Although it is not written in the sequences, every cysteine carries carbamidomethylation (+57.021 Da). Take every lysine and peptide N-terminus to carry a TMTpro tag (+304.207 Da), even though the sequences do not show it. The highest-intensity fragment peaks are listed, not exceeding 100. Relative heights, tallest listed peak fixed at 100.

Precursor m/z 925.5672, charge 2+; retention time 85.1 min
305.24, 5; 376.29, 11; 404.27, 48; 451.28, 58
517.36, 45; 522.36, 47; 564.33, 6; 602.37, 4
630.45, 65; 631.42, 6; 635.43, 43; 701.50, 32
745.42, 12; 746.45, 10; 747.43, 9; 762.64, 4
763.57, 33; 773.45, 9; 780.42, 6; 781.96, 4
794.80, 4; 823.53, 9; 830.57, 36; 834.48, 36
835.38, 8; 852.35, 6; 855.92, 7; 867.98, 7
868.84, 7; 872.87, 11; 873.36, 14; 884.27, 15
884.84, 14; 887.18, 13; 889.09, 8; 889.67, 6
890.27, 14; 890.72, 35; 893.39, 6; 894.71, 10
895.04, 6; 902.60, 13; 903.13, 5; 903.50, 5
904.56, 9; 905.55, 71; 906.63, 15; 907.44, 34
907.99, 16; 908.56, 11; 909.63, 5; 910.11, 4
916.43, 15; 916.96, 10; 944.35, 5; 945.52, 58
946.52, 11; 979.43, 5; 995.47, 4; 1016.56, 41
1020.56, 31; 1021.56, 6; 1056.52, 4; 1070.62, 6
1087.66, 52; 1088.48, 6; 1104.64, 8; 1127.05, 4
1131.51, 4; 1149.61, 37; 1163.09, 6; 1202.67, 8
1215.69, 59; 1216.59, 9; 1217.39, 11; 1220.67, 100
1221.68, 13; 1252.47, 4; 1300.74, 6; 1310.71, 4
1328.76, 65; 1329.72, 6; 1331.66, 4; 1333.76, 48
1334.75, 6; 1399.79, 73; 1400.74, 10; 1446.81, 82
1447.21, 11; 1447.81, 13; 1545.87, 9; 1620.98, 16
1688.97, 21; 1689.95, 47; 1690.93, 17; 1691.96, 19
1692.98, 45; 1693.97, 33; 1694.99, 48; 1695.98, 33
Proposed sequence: VLIAEDAAQLAK - very high
Calculated monoisotopic mass: 1849.1170 Da
Precursor error: +1.5 ppm
Bonds covered: 11 of 11
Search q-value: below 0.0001
Stretches of unproven order: none
Ions assigned:
376.29 → a1
404.27 → b1
451.28 → y1
517.36 → b2
522.36 → y2
630.45 → b3
631.42 → b3 M+1
635.43 → y3
701.50 → b4
745.42 → y4-H2O
763.57 → y4
830.57 → b5
834.48 → y5
835.38 → y5 M+1
905.55 → y6
906.63 → y6 M+1
916.43 → precursor-H2O^2
945.52 → b6
946.52 → b6 M+1
1016.56 → b7
1020.56 → y7
1021.56 → y7 M+1
1070.62 → b8-NH3
1087.66 → b8
1088.48 → b8 M+1
1149.61 → y8
1202.67 → y9-H2O
1215.69 → b9
1216.59 → b9 M+1
1220.67 → y9
1221.68 → y9 M+1
1300.74 → a10
1310.71 → b10-H2O
1328.76 → b10
1329.72 → b10 M+1
1333.76 → y10
1334.75 → y10 M+1
1399.79 → b11
1400.74 → b11 M+1
1446.81 → y11

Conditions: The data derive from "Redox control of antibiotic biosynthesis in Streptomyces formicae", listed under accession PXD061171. Sample from Streptomyces formicae. Conditions of this sample: material: whole-cell biomass; medium: SFM agar; time: 5 days growth. The proteins had been digested by trypsin. The fragmentation method was CID, and the measurements were made on Orbitrap Eclipse. Low-resolution MS/MS; allow 0.5 m/z on fragment masses.